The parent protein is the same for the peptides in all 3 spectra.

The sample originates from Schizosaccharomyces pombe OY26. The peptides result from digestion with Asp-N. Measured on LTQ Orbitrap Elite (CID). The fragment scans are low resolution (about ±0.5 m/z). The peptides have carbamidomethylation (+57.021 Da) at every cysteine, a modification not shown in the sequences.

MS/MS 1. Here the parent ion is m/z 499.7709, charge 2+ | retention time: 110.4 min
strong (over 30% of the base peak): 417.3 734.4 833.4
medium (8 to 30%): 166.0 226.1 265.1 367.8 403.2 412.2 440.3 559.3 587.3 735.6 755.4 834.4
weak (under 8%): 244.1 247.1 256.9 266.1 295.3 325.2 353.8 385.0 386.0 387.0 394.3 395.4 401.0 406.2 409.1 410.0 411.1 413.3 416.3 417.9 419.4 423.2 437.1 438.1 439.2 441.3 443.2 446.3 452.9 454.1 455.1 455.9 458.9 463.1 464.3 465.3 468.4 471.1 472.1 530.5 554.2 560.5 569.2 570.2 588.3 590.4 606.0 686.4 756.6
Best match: DKPVFFVF (0.99)
Identified fragments: [(166.0, "y1"), (226.1, "b2-H2O"), (244.1, "b2"), (247.1, "y2-H2O"), (265.1, "y2"), (367.8, "b6^2"), (394.3, "y3-H2O"), (412.2, "y3"), (413.3, "y3 isotope"), (417.3, "b7^2"), (440.3, "b4"), (441.3, "b4 isotope"), (559.3, "y4"), (560.5, "y4 isotope"), (587.3, "b5"), (588.3, "b5 isotope"), (734.4, "b6"), (735.6, "b6 isotope"), (755.4, "y6"), (756.6, "y6 isotope"), (833.4, "b7"), (834.4, "b7 isotope")]

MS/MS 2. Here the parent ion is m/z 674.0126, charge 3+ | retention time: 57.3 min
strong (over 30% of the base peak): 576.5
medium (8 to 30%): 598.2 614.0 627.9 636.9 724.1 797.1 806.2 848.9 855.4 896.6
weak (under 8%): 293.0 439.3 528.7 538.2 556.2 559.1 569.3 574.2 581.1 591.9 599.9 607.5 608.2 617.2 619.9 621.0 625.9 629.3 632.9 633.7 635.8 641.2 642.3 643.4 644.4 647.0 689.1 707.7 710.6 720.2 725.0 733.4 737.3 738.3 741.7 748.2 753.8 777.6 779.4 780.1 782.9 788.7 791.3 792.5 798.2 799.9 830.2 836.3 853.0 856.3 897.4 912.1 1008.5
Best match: DLSEEPKKENIAQVKEY (0.99)
Identified fragments: [(439.3, "y3"), (574.2, "b5"), (576.5, "b10-H2O^2"), (598.2, "y15^3"), (614.0, "b16^3"), (724.1, "y12^2"), (737.3, "y6"), (853.0, "y14^2"), (855.4, "b15^2"), (896.6, "y15^2")]

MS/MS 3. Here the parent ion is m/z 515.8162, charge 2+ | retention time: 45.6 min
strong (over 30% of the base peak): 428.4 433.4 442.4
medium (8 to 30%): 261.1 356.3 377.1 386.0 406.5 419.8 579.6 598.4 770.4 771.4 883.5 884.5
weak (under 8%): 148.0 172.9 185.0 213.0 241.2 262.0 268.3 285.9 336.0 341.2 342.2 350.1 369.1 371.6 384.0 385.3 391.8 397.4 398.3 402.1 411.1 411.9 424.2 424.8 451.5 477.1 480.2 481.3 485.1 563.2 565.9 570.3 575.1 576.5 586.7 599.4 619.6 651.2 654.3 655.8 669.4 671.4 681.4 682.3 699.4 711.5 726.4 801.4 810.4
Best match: TKRVLTALE (0.99)
Identified fragments: [(148.0, "y1"), (213.0, "b2-NH3"), (261.1, "y2"), (369.1, "b3-NH3"), (386.0, "b3 or b7^2"), (433.4, "y4"), (442.4, "b8^2"), (598.4, "b5"), (599.4, "b5 isotope"), (681.4, "b6-H2O"), (699.4, "b6"), (770.4, "b7"), (771.4, "b7 isotope"), (801.4, "y7"), (883.5, "b8"), (884.5, "b8 isotope")]

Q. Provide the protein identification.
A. Fructose-bisphosphate aldolase (fba1, P36580).

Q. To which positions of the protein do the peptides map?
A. DLSEEPKKENIAQVKEY (143-159), DKPVFFVF (256-263), TKRVLTALE (342-350).

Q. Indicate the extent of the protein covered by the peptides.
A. That is 34 of 358 residues, so 9%.